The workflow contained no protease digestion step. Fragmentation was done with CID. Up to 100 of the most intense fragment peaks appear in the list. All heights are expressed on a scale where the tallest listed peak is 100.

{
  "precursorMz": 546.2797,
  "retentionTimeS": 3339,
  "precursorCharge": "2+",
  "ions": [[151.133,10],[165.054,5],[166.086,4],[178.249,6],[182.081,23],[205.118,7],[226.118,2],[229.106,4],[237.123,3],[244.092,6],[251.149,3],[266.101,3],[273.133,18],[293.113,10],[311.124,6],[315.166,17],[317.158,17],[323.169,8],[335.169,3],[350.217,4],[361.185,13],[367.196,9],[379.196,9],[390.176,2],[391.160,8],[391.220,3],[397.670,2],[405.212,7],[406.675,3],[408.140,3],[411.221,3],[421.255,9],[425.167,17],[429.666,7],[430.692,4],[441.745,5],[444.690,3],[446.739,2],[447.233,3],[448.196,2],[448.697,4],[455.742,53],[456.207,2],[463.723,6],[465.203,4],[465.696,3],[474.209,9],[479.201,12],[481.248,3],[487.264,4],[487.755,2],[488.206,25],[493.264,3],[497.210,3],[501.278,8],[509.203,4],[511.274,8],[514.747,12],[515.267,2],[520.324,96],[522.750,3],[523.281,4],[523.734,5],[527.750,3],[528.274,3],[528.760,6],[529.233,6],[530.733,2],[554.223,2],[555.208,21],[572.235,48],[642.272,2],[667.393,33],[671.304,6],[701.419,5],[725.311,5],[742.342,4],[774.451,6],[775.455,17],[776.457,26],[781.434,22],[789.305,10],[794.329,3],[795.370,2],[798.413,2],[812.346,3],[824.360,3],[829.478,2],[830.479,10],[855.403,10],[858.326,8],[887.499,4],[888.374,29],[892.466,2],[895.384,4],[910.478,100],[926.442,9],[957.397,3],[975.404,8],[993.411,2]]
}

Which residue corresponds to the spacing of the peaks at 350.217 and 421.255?
The distance between the peaks is 71.038, which fits the residue mass of alanine (A), 71.037.

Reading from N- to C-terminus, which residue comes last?
The residue is tyrosine (Y).

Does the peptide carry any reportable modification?
No.

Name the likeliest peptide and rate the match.
1) HLVAVFNEY (confidence 99%)

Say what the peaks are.
182.081 y1 +Y | 311.124 y2 +E | 425.167 y3 +N | 572.235 y4 +F | 671.304 y5 +V | 742.342 y6 +A | 251.149 b2 +HL | 350.217 b3 +V | 421.255 b4 +A | 520.324 b5 +V | 667.393 b6 +F | 781.434 b7 +N | 391.220 b7(2+) | 910.478 b8 +E | 455.742 b8(2+) | 293.113 y2-H2O | 408.140 y3-NH3 | 554.223 y4-H2O | 555.208 y4-NH3 | 725.311 y6-NH3 | 892.466 b8-H2O | 446.739 b8-H2O(2+) | 447.233 b8-NH3(2+) | 244.092 int NE | 361.185 int VFN | 391.160 int FNE